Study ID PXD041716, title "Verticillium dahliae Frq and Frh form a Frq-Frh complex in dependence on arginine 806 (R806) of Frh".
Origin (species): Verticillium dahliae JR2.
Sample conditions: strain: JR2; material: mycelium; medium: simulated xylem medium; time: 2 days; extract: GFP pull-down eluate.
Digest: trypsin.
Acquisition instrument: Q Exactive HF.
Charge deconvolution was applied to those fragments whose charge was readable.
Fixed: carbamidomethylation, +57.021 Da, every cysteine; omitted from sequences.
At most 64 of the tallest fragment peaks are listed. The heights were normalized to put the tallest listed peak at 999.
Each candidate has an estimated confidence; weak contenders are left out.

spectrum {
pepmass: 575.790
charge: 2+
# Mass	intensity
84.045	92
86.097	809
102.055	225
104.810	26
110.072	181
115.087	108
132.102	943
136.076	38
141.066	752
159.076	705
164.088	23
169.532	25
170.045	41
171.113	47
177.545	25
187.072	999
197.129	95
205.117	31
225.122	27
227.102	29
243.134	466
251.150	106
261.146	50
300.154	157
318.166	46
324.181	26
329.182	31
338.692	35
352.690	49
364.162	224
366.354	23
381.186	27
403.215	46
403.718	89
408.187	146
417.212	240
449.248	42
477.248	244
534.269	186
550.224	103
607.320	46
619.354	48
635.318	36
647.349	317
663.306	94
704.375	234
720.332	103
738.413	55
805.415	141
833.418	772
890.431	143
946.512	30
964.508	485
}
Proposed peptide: ADPEHLGLGEL
Confidence: 99%
Lower-ranked matches: -
Elemental formula: C50H79N13O18; Cleavages seen: 8 of 10; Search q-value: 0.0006; From protein: Pyruvate kinase (BJF96_g1219, A0A2J8CF38); Measured neutral mass: 1149.565 Da
Peak assignments: 84.05 = E-H2O immonium | 86.10 = L/I immonium | 102.06 = E immonium | 110.07 = H immonium | 132.10 = y1 | 159.08 = a2 | 171.11 = int. LG | 187.07 = b2 | 227.10 = int. PE | 243.13 = y2-H2O | 251.15 = int. HL | 261.15 = y2 | 300.15 = y3-H2O | 318.17 = y3 | 364.16 = int. PEH | 417.21 = b8++ | 477.25 = int. PEHL | 534.27 = int. PEHLG | 550.22 = b5 | 635.32 = a6 | 647.35 = int. PEHLGL | 663.31 = b6 | 720.33 = b7 | 738.41 = y7 | 805.42 = a8 | 833.42 = b8 | 890.43 = b9 | 946.51 = y9-H2O | 964.51 = y9